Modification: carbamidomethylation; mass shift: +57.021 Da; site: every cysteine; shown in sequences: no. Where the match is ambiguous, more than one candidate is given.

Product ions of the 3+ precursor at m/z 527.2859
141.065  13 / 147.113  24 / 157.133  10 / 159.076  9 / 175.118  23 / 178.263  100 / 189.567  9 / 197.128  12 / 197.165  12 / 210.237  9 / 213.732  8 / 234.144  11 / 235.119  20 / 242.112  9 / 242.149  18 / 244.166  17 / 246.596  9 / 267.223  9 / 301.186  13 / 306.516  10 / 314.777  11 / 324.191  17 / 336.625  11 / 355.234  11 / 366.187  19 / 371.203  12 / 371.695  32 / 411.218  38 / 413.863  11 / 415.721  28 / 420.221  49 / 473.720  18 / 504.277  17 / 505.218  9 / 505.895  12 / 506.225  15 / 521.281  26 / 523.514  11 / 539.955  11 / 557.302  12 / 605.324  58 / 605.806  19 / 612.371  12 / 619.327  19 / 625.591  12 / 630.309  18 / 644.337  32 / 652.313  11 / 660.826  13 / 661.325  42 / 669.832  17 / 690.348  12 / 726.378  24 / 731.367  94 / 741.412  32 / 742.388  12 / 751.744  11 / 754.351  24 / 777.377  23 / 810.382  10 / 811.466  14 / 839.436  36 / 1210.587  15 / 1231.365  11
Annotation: 175.118 y1 +R, 504.277 y4 +ETV, 605.324 y5 +T, 742.388 y6 +H, 371.695 y6^2+, 839.436 y7 +P, 420.221 y7^2+, 605.806 y10^2+ +LEE, 669.832 y11^2+ +Q, 726.378 y12^2+ +L, 612.371 b5, 741.412 b6 +E, 660.826 y11-18^2+, 661.325 y11-17^2+, 411.218 b7-17^2+, 521.281 parent-18^3+, 355.234 internal LQL
Assignment: KLQLEEPHTETVR (99%)
Chemical formula: C68H114N20O23
Share of listed intensity explained: 36%
Backbone bonds with an ion: 9 of 12
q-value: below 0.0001
Precursor neutral mass: 1578.836 Da
Stretches of unproven order: L4-E5, E10-V12

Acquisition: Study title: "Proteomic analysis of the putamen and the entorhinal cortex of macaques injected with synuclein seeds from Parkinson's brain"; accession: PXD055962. Digestion: trypsin. Instrument: Orbitrap Fusion Lumos, HCD.